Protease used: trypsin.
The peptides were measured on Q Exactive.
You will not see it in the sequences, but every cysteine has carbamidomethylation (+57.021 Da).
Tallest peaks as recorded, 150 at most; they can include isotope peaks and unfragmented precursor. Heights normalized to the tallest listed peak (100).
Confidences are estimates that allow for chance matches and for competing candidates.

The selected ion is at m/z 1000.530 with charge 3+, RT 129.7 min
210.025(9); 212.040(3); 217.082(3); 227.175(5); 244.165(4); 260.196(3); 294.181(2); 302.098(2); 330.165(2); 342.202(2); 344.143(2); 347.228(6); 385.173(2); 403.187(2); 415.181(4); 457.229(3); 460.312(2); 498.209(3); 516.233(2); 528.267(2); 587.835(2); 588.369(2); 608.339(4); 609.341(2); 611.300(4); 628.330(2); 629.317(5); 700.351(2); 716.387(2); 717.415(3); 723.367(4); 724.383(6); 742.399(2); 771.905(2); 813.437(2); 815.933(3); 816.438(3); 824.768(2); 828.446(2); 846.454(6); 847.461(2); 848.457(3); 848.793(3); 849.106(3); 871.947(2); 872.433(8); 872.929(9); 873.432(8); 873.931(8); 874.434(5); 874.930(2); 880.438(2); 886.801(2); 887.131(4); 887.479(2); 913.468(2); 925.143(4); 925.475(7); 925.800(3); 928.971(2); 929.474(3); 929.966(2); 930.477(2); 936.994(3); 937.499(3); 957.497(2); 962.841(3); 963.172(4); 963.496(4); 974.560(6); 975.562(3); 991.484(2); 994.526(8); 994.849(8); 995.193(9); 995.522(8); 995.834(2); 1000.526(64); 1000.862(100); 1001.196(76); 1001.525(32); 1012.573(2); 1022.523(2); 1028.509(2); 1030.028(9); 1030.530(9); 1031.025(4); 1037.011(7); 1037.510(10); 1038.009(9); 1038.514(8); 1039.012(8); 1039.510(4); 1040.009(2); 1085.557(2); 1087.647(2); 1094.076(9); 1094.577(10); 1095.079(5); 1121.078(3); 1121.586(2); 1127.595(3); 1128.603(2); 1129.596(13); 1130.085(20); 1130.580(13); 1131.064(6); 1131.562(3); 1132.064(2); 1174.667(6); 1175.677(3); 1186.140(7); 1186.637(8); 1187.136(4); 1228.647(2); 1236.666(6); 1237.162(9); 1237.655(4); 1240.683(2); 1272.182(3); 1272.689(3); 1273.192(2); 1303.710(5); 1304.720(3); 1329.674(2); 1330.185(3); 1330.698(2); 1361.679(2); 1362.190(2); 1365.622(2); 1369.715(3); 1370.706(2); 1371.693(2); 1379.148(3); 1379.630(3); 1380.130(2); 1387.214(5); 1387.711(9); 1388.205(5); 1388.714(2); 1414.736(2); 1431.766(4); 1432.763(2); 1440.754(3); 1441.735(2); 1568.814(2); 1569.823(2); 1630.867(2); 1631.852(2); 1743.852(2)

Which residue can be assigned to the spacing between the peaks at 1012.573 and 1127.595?
Gap: 115.022 | Match: aspartate (D) | Residue mass: 115.027

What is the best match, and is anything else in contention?
LLDDATLAKADLEAQQESLKEEQLSLK
Estimated confidence: high, 99%

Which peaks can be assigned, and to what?
y2 260.196, y3 347.228, y4 460.312, y5 588.369, y6 717.415, y7 846.454, y8 974.560, y9 1087.647, y10 1174.667, y10 2+ 587.835, y11 1303.710, y12 1431.766, y12 2+ 716.387, y14 1630.867, y14 2+ 815.933, y16 2+ 936.994, y17 2+ 994.526, y18 2+ 1030.028, y19 2+ 1094.076, y20 2+ 1129.596, y21 2+ 1186.140, y22 2+ 1236.666, y23 2+ 1272.182, y24 2+ 1329.674, y24 3+ 886.801, y25 2+ 1387.214, y25 3+ 925.143, y26 3+ 962.841, b2 227.175, b3 342.202, b4 457.229, b5 528.267, b6 629.317, b7 742.399, b8 813.437, b10 1012.573, b11 1127.595, b12 1240.683, b13 1369.715, b14 1440.754, b15 1568.814, b17 2+ 913.468, y7-H2O 828.446, y12-NH3 1414.736, y13-NH3 2+ 771.905, y15-NH3 2+ 871.947, y19-NH3 2+ 1085.557, y20-NH3 2+ 1121.078, b6-H2O 611.300, b7-H2O 724.383, b25-H2O 2+ 1361.679, prec-NH3 3+ 994.849, prec 3+ 1000.526, int ES 217.082, int DDA 302.098, int ESL 330.165, int LDD 344.143, int LDDA 415.181, y14 2+ M+1 816.438, y7 M+1 847.461, y24 3+ M+1 887.131, y25 3+ M+1 925.475, y16 2+ M+1 937.499, y26 3+ M+1 963.172, y8 M+1 975.562, prec 3+ M+1 1000.862, prec 3+ M+2 1001.196, prec 3+ M+3 1001.525, y18 2+ M+1 1030.530, y18 2+ M+2 1031.025, y19 2+ M+1 1094.577, y19 2+ M+2 1095.079, y20-NH3 2+ M+1 1121.586, b11 M+1 1128.603, y10 M+1 1175.677, y21 2+ M+1 1186.637, y21 2+ M+2 1187.136, y22 2+ M+1 1237.162, y22 2+ M+2 1237.655, y23 2+ M+1 1272.689, y23 2+ M+2 1273.192, y11 M+1 1304.720, y24 2+ M+1 1330.185, y24 2+ M+2 1330.698, b25-H2O 2+ M+1 1362.190, y25 2+ M+1 1387.711, y25 2+ M+2 1388.205, y25 2+ M+3 1388.714, y12 M+1 1432.763, b15 M+1 1569.823